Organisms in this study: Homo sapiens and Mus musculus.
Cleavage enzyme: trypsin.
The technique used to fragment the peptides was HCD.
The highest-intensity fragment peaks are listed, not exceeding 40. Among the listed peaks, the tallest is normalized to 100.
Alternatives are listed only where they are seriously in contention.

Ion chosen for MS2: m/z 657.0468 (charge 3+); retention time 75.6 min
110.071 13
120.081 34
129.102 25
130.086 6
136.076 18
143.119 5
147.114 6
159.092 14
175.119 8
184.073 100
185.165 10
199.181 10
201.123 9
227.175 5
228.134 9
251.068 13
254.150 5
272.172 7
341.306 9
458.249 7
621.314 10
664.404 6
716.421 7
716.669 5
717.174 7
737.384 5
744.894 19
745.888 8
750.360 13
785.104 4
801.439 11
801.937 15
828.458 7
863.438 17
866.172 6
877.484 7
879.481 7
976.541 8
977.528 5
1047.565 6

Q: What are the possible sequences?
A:
* LNLGGLLLQALLEYWPR: 0.99

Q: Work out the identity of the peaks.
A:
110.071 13 ?
120.081 34 ?
129.102 25 ?
130.086 6 ?
136.076 18 imm(Y)
143.119 5 ?
147.114 6 ?
159.092 14 imm(W)
175.119 8 y1
184.073 100 ?
185.165 10 ?
199.181 10 ?
201.123 9 ?
227.175 5 ?
228.134 9 b2
251.068 13 ?
254.150 5 ?
272.172 7 y2
341.306 9 ?
458.249 7 y3
621.314 10 y4
664.404 6 b7-NH3
716.421 7 ?
716.669 5 ?
717.174 7 ?
737.384 5 ?
744.894 19 ?
745.888 8 ?
750.360 13 y5
785.104 4 ?
801.439 11 ?
801.937 15 ?
828.458 7 ?
863.438 17 y6
866.172 6 ?
877.484 7 ?
879.481 7 ?
976.541 8 y7
977.528 5 ?
1047.565 6 y8

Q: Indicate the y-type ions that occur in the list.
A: y1, y2, y3, y4, y5, y6, y7 and y8.

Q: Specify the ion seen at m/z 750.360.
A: The peak at m/z 750.360 is assigned to y5, which represents the last 5 residues (EYWPR), charge 1+.